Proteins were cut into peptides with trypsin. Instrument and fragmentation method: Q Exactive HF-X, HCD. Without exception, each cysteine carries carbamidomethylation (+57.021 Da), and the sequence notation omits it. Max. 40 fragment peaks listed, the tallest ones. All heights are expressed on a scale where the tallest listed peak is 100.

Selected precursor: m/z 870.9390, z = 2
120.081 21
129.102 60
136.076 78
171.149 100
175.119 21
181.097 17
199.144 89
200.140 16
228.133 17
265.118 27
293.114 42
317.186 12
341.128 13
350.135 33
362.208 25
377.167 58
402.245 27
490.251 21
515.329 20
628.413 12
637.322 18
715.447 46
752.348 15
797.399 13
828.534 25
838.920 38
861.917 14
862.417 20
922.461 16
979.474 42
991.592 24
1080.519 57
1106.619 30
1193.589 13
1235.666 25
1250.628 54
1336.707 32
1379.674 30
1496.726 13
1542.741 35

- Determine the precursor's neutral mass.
  1739.863 Da, where the mass equals 2 times (m/z − 1.00728).

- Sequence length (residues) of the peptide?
  It contains 16 residues.

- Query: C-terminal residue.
  Aspartate (D).

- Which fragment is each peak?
  y(3) (377.167), y(4) (490.251), y(5) (637.322), y(6) (752.348), y(8) (922.461), y(9) (979.474), y(10) (1080.519), y(12) (1250.628), y(13) (1379.674), y(14) (1542.741), b(2) (199.144), b(3) (362.208), a(2) (171.149), p-NH3^2 (862.417), int(GGL) (228.133), int(YE-CO) (265.118), int(YE) (293.114), int(YEG) (350.135), Imm-F (120.081), Imm-Y (136.076)

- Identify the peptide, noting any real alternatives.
  VVYEGLTGGLDFLKDD - 0.99